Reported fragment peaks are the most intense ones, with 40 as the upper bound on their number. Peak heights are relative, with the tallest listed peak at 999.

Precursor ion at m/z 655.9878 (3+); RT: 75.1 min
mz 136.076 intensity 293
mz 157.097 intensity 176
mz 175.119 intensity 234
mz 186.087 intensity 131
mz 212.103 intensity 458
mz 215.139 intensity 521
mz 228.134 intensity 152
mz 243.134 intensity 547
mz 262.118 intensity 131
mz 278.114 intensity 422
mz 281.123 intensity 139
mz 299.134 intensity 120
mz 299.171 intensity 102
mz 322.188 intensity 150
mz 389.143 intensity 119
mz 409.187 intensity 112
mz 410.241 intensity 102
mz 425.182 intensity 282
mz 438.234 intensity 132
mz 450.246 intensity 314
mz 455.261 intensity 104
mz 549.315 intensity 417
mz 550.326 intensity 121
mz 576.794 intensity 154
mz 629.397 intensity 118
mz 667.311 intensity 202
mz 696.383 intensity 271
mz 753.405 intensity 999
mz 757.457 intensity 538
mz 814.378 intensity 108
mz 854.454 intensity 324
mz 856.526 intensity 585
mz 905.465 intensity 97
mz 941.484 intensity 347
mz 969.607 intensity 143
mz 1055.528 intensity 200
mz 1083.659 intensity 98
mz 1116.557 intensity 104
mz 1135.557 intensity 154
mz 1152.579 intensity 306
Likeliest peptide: LEYNFFPNSTGFVQFR, confident, 99%
Mods: none; Elemental formula: C94H128N22O25; Matched intensity: 73%; Cleavages seen: 12 of 15; Source protein: Farnesoic acid O-methyl transferase domain-containing protein (PSYICH_LOCUS7491, A0A9P0CVC4); Location: 12-27; Taxon: Psylliodes chrysocephalus
Fragment matches: 136.08 is immonium Y, 175.12 is y1, 212.10 is PN internal, 215.14 is a2, 228.13 is VQ internal, 243.13 is b2, 262.12 is NF internal, 278.11 is YN internal, 281.12 is PNS-H2O internal, 299.13 is PNS internal, 322.19 is y2, 409.19 is NFF internal, 425.18 is YNF internal, 450.25 is y3, 549.32 is y4, 576.79 is y10^2, 667.31 is b5, 696.38 is y5, 753.41 is y6, 814.38 is b6, 854.45 is y7, 941.48 is y8, 1055.53 is y9, 1135.56 is y10-NH3, 1152.58 is y10

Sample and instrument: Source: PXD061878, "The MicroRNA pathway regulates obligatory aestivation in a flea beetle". Organism(s): Psylliodes chrysocephalus. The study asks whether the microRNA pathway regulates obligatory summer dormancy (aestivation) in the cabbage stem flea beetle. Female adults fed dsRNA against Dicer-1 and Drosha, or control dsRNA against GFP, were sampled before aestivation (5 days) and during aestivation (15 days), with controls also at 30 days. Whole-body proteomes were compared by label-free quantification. For digestion, trypsin was used. Instrument used: Q Exactive. Fragmentation used: HCD.